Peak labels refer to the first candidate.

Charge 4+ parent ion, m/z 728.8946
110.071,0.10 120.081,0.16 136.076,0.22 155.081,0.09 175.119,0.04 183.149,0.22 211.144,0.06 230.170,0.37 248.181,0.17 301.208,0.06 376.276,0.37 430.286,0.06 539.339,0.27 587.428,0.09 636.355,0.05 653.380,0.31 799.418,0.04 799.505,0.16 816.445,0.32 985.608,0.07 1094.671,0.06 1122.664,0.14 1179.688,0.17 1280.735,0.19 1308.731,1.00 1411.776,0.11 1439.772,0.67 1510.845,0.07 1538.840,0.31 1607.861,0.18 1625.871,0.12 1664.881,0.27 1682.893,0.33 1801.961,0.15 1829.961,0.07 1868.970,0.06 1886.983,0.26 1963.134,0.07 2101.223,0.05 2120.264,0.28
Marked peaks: imm(H) 110.071 | imm(F) 120.081 | imm(Y) 136.076 | internal-GP 155.081 | internal-PI-CO 183.149 | internal-PI 211.144 | tag ion 230.170 | y1 376.276 | y2 539.339 | b1 587.428 | y3-NH3 636.355 | y3 653.380 | y4-NH3 799.418 | b3 799.505 | y4 816.445 | b5 985.608 | a6 1094.671 | b6 1122.664 | b7 1179.688 | a8 1280.735 | b8 1308.731 | a9 1411.776 | b9 1439.772 | a10 1510.845 | b10 1538.840 | b11-H2O 1607.861 | b11 1625.871 | b12-H2O 1664.881 | b12 1682.893 | a13 1801.961 | b13 1829.961 | b14-H2O 1868.970 | b14 1886.983
Assignment: [TMT6plex]-K[TMT6plex]PDVSHGEMVSGFGPIYNYK[TMT6plex]
Reliability: confident, 99%
Modified residues: a TMT 6/10/11-plex tag on the N-terminus, a TMT 6/10/11-plex tag on K1 and a TMT 6/10/11-plex tag on K20; Precursor error: -0.6 ppm; Bonds covered: 16 of 19; Species: Homo sapiens; Stretches of unproven order: P2-D3, V4-S5, P15-I16

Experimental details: Sample species: Homo sapiens. Experimental condition: material: esophageal biopsy; multiplexed: Barrett's esophagus, paired adjacent normal and non-Barrett's control biopsies. Peptides were generated by digestion with trypsin. Measurements were performed with Q Exactive HF-X as the instrument. These are deconvoluted peaks, so an ion of higher charge, the precursor included, can appear at its 1+ m/z.